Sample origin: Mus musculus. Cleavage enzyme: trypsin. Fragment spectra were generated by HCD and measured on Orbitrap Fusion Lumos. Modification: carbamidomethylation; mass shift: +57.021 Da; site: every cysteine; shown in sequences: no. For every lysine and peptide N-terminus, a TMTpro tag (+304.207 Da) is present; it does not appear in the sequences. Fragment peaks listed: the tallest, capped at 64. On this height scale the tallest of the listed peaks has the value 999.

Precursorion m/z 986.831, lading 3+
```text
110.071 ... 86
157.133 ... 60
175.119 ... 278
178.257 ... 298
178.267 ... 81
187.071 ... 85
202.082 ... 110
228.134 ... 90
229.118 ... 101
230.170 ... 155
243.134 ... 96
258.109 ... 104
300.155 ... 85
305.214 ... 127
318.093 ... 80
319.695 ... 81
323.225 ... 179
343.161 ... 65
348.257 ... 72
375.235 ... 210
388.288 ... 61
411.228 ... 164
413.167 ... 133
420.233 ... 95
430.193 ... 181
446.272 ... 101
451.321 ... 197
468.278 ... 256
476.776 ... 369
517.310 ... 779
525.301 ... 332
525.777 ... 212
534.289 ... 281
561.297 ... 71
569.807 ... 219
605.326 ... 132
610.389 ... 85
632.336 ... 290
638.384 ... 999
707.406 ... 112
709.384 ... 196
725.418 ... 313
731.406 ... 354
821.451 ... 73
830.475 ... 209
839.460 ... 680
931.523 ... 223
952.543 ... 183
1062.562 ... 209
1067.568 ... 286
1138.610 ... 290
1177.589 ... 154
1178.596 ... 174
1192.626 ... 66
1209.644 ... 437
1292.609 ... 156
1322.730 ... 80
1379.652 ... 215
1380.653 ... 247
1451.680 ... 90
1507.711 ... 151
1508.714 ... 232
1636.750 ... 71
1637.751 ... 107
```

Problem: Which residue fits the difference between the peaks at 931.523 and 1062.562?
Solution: gap=131.039; residue=methionine (M); residue mass=131.040

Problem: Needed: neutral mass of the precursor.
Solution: 2957.471 Da. Working: subtract the proton mass 1.00728 from the m/z, then multiply by 3.

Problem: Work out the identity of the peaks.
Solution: 175.119 y(1) +R | 375.235 y(3) +SL | 446.272 y(4) +A | 517.310 y(5) +A | 632.336 y(6) +D | 731.406 y(7) +V | 830.475 y(8) +V | 931.523 y(9) +T | 1062.562 y(10) +M | 1177.589 y(11) +D | 1292.609 y(12) +D | 1379.652 y(13) +S | 1507.711 y(15) +GA | 1636.750 y(16) +E | 468.278 b(1) +Y | 525.301 b(2) +G | 638.384 b(3) +I | 725.418 b(4) +S | 839.460 b(5) +N | 952.543 b(6) +L | 1067.568 b(7) +D | 1138.610 b(8) +A | 1209.644 b(9) +A | 1322.730 b(10) +I | 707.406 b(4)-18 | 821.451 b(5)-18 | 1192.626 b(9)-17 | 610.389 a(3) | 187.071 int DA | 202.082 int SN | 228.134 int NL | 229.118 int LD | 243.134 int IE | 258.109 int DAA | 300.155 int LDA | 318.093 int SDD | 343.161 int NLD | 430.193 int SNLD | 305.214 intact tag | 1178.596 y(11) 13C | 1380.653 y(13) 13C | 1508.714 y(15) 13C | 1637.751 y(16) 13C

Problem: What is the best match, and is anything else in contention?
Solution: YGISNLDAAIEGASDDMTVVDAASLR
Probability: 99%
Runners-up: n/a

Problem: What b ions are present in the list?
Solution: b1, b2, b3, b4, b5, b6, b7, b8, b9 and b10.

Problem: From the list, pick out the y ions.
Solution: y1, y3, y4, y5, y6, y7, y8, y9, y10, y11, y12, y13, y15 and y16.

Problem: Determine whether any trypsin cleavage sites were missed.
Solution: No missed cleavages.